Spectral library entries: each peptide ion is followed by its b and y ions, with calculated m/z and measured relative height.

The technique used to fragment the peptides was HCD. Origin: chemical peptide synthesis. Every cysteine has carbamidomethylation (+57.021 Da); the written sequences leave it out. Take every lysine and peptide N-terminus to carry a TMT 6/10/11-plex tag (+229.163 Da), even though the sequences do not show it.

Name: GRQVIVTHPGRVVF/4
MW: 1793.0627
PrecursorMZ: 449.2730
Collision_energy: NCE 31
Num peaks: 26
166.086 17 y1
222.150 3 b2(2+)
286.179 2 b3(2+)
335.714 4 b4(2+)
337.703 85 y6(2+)
374.231 9 b8(3+)
392.256 12 b5(2+)
406.232 3 y7(2+)
441.790 32 b6(2+)
443.293 2 b2
477.623 5 b11(3+)
492.314 100 b7(2+)
506.290 2 y9(2+)
510.646 3 b12(3+)
520.324 2 y4
543.669 5 b13(3+)
560.843 28 b8(2+)
562.832 2 y10(2+)
577.346 21 y5
674.398 84 y6
676.396 6 y12(2+)
783.504 2 b5
811.457 1 y7
882.572 3 b6
912.505 1 y8
983.620 8 b7

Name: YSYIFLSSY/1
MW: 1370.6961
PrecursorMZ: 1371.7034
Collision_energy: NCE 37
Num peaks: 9
182.081 1 y1
269.113 1 y2
393.234 28 b1
480.266 60 b2
643.329 100 b3
756.413 70 b4
903.481 39 b5
1016.565 8 b6
1103.597 3 b7

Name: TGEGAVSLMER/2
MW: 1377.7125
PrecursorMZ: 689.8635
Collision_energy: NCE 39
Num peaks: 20
175.119 100 y1
304.162 10 y2
331.218 23 b1
388.239 9 b2
435.202 7 y3
517.282 25 b3
548.286 6 y4
574.303 20 b4
635.318 10 y5
645.341 57 b5
734.387 6 y6
744.409 30 b6
805.424 4 y7
831.441 49 b7
862.445 25 y8
944.525 17 b8
991.488 4 y9
1048.509 23 y10
1075.566 8 b9
1204.608 17 b10

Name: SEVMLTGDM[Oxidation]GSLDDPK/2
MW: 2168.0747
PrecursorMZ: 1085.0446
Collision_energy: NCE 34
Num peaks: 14
317.202 3 b1
376.276 4 y1
446.245 9 b2
473.328 100 y2
545.313 10 b3
588.355 8 y3
676.354 12 b4
703.382 1 y4
789.438 9 b5
890.485 5 b6
947.507 1 b7
960.520 1 y7
1062.534 6 b8
1696.761 1 b14